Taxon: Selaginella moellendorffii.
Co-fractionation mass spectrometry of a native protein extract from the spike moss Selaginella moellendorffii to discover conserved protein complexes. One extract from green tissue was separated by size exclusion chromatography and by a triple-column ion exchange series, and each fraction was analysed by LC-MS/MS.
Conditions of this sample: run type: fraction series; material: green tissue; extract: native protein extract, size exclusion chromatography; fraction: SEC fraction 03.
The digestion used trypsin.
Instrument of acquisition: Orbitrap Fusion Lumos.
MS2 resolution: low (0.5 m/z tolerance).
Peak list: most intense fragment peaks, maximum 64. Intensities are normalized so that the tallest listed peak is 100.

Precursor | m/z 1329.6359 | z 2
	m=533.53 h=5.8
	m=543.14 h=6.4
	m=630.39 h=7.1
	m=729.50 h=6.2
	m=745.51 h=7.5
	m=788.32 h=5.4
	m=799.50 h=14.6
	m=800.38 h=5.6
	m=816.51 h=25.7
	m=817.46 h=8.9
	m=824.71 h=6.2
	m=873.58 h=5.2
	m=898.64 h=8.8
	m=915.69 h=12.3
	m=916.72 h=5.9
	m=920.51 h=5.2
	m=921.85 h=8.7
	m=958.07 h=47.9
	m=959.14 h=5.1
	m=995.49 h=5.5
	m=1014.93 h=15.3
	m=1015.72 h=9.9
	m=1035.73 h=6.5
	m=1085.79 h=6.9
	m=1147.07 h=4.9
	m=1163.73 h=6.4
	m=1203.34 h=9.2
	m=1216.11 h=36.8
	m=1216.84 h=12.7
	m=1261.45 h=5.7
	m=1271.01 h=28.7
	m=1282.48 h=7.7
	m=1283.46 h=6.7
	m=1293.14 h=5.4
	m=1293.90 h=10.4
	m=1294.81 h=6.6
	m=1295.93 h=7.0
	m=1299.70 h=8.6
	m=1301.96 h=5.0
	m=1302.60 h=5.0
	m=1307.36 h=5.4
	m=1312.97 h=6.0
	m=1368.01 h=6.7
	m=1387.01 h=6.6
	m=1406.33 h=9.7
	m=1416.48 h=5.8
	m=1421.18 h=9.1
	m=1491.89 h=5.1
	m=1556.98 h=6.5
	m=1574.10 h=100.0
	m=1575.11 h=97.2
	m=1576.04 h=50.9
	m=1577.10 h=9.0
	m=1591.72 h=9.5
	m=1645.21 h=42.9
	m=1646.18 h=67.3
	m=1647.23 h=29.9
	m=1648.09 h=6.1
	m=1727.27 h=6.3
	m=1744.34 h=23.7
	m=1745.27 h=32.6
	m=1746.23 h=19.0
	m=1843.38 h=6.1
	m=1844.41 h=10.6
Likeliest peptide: (ac)-ADAENSDAVVAPALEKDEEETTALK
Estimated confidence: highly likely, 90%
Could also be: none
PTMs: acetylation on the N-terminus
Formula: C111H180N28O47
Mass error: +0.6 ppm
Intensity explained: 43%
Cleavages seen: 9 of 24
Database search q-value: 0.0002
Protein: Uncharacterized protein (SELMODRAFT_425597, D8STM0)
Location: 2-26
Measured neutral mass: 2657.257 Da
Stretches of unproven order: A1-S6, P12-E15, D17-E20, T21-K25
Ions assigned:
533.53 → y5
630.39 → b6
745.51 → b7
799.50 → b8-NH3
800.38 → b8-NH3 isotope
816.51 → b8
817.46 → b8 isotope
898.64 → b9-NH3
915.69 → b9
916.72 → b9 isotope
1014.93 → b10
1035.73 → y9
1085.79 → b11
1163.73 → y10
1556.98 → y14-NH3
1574.10 → y14
1575.11 → y14 isotope
1645.21 → y15
1727.27 → y16-NH3
1744.34 → y16
1843.38 → y17